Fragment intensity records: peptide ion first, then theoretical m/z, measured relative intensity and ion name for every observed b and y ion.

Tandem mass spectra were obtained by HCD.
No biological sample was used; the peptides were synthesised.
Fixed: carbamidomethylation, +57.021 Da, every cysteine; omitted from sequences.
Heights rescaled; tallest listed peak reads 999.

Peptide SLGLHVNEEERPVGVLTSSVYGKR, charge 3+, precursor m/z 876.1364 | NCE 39
175.119/999 (y1)
201.123/500 (b2)
258.145/496 (b3)
508.288/219 (b5)
759.941/153 (y14 2+)
796.431/142 (y7)
824.462/220 (y15 2+)
888.984/95 (y16 2+)
897.479/211 (y8)
1003.021/140 (b19 2+)
1010.527/535 (y18 2+)
1060.061/322 (y19 2+)
1128.590/159 (y20 2+)
1166.653/138 (y11)
1362.774/385 (y13)

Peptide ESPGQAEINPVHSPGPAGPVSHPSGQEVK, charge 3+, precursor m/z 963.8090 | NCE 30
147.113/90 (y1)
246.181/124 (y2)
499.215/88 (b5)
582.804/76 (y11 2+)
611.315/78 (y12 2+)
647.336/70 (y6)
695.360/123 (y14 2+)
699.294/71 (b7)
744.389/999 (y7)
772.397/830 (y16 2+)
815.913/228 (y17 2+)
881.448/118 (y8)
884.442/228 (y18 2+)
968.480/246 (y9)
982.503/647 (y20 2+)
1039.524/484 (y21 2+)
1096.066/230 (y22 2+)
1160.588/242 (y23 2+)
1164.601/229 (y11)
1196.106/507 (y24 2+)
1221.622/117 (y12)
1288.646/110 (y26 2+)
1389.712/86 (y14)
1543.786/442 (y16)

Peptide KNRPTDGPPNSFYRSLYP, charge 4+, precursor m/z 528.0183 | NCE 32
116.071/999 (y1)
279.134/67 (y2)
356.690/63 (b6 2+)
385.201/92 (b7 2+)
433.728/207 (b8 2+)
482.254/64 (b9 2+)
539.275/80 (b10 2+)
544.274/73 (b14 3+)
573.285/245 (b15 3+)
573.783/25 (y9 2+)
582.791/41 (b11 2+)
610.980/270 (b16 3+)
665.334/57 (b17 3+)
712.374/110 (b6)
769.395/66 (b7)
798.414/77 (y6)
859.424/55 (b15 2+)
915.966/183 (b16 2+)

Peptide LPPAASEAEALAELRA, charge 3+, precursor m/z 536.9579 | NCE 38
211.144/76 (b2)
246.156/24 (y2)
280.164/13 (y5 2+)
308.197/7 (b3)
336.706/9 (y6 2+)
359.240/227 (y3)
379.234/17 (b4)
450.271/45 (b5)
488.283/262 (y4)
537.303/999 (b6)
559.320/521 (y5)
666.346/103 (b7)
672.404/231 (y6)
737.383/117 (b8)
743.441/133 (y7)
866.425/110 (b9)
872.484/49 (y8)
937.463/87 (b10)
943.521/18 (y9)
1230.632/16 (y12)